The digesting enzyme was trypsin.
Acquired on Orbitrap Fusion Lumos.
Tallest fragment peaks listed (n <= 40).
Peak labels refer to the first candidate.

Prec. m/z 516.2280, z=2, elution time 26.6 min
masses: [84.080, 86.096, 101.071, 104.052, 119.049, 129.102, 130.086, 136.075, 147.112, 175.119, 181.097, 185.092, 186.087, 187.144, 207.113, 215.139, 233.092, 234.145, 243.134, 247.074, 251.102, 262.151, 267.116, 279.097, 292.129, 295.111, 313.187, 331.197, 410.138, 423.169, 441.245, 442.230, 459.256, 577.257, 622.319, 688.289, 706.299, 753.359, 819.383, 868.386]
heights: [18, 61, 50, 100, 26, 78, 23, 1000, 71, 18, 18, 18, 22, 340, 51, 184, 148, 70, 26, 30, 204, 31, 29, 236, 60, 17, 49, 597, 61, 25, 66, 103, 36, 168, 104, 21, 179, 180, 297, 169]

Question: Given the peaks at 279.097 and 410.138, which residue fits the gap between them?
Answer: Gap: 131.041 | Match: methionine (M) | Residue mass: 131.040

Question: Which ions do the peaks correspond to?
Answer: y1 +K at 147.112, y2 +S at 234.145, y3 +P at 331.197, y4 +Q at 459.256, y5 +Y at 622.319, y6 +M at 753.359, y7 +D at 868.386, b2 +YD at 279.097, b3 +M at 410.138, y1-18 at 129.102, y1-17 at 130.086, y3-18 at 313.187, y4-18 at 441.245, y4-17 at 442.230, a2 at 251.102, internal PS at 185.092, internal DM at 247.074, internal MY-28 at 267.116, internal YQ at 292.129, internal MY at 295.111, internal MYQ at 423.169, immonium K-17 at 84.080, immonium Q at 101.071, immonium M at 104.052, immonium Y at 136.075

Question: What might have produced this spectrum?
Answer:
1. YDMYQPSK 0.99